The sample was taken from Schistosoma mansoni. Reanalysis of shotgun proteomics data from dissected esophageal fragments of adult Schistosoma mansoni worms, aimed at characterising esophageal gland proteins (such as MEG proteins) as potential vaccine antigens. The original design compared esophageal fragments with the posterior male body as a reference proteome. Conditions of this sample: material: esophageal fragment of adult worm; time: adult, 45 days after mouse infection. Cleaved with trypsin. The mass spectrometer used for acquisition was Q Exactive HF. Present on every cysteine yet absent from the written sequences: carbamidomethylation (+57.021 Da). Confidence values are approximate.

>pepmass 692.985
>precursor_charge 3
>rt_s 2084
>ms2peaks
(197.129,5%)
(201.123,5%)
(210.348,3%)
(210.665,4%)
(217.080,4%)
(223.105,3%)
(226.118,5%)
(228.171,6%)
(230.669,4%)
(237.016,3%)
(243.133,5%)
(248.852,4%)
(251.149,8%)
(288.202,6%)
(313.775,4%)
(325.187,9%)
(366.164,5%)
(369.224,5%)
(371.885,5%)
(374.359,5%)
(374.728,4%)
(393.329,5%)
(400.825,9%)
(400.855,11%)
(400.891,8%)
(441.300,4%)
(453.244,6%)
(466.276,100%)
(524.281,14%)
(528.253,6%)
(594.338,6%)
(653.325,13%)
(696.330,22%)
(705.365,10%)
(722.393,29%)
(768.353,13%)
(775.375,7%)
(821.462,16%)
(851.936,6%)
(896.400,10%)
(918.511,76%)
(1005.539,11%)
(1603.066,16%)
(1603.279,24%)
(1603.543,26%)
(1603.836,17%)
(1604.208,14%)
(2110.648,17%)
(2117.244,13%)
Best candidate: SDKDLHIEDQQDESYVR
Probability: 0.90
Mods: none | Molecular formula: C86H133N25O35 | Theoretical neutral mass: 2075.9396 Da | Cleavages seen: 5 of 16 | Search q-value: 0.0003 | Precursor neutral mass: 2075.933 Da | Residues the ladder does not order: S1-H6, I7-Q10, S14-R17
Labelled peaks: 524.28 is y4+ | 653.33 is y5+ | 768.35 is y6+ | 896.40 is y7+ | 696.33 is b6+